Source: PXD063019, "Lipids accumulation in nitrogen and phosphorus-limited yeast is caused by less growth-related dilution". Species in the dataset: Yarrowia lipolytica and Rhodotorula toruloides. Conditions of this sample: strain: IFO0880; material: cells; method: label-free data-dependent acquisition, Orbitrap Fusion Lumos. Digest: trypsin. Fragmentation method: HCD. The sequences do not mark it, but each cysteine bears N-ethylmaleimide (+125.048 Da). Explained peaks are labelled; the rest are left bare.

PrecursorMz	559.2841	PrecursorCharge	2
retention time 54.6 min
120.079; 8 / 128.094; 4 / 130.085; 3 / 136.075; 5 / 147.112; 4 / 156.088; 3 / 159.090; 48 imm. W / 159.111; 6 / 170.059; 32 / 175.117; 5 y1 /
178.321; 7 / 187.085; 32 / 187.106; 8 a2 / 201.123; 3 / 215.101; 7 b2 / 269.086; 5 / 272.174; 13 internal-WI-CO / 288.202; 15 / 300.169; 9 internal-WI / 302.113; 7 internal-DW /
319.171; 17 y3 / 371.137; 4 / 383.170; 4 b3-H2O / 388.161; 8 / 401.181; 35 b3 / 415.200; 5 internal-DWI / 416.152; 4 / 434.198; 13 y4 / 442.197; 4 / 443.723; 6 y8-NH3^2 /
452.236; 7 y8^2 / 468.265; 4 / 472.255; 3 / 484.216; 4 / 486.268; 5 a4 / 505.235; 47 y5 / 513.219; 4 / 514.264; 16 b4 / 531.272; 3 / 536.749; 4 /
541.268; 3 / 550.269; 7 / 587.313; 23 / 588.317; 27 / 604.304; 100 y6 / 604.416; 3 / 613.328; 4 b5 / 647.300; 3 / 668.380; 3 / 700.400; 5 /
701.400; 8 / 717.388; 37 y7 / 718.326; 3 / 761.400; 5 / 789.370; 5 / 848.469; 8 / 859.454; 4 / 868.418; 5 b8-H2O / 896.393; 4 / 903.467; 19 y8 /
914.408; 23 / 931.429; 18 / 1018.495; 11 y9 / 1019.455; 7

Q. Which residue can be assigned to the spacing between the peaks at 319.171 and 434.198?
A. The gap equals 115.027 and corresponds to aspartate (D), which has a residue mass of 115.027.

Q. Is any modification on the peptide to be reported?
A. Negative.

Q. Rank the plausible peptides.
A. VDWIVADSGR (0.99)

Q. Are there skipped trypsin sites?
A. Missed sites: 0.

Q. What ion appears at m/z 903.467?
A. Ion y8 is the peak at m/z 903.467: the last 8 residues (WIVADSGR), charge 1+.

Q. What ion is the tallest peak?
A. The peak at m/z 604.304 is y6: the last 6 residues (VADSGR), charge 1+.